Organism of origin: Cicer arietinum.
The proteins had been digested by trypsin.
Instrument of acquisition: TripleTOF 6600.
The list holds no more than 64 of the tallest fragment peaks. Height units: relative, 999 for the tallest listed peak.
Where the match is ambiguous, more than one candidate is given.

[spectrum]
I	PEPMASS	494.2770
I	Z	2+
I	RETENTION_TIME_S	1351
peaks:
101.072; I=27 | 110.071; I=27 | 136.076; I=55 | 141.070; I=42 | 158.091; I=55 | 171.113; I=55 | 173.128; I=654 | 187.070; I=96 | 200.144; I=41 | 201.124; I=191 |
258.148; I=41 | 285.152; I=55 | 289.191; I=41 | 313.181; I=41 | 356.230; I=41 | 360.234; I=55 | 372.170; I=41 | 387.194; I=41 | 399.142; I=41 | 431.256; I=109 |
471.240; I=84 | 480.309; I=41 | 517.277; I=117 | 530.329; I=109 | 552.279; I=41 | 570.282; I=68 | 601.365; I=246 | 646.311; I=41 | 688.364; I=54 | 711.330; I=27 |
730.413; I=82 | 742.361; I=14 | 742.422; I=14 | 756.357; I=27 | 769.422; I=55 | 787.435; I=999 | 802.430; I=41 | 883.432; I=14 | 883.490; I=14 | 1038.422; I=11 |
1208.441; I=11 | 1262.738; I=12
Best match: SLGEAVAAAAK
Certainty: almost certain
Intensity explained: 71% | Bonds covered: 6 of 10 | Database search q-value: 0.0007 | Taxon: Cicer arietinum | Measured neutral mass: 986.539 Da | Residues whose order the peaks leave open: S1-L2, A9-K11
Ions assigned: y3 at 289.191; y5 at 431.256; y6 at 530.329; y7 at 601.365; y8 at 730.413; y9 at 787.435; b2 at 201.124; b3 at 258.148; b4 at 387.194; y9-H2O at 769.422; y10-NH3 at 883.490; a2 at 173.128; int. LG at 171.113; int. GE at 187.070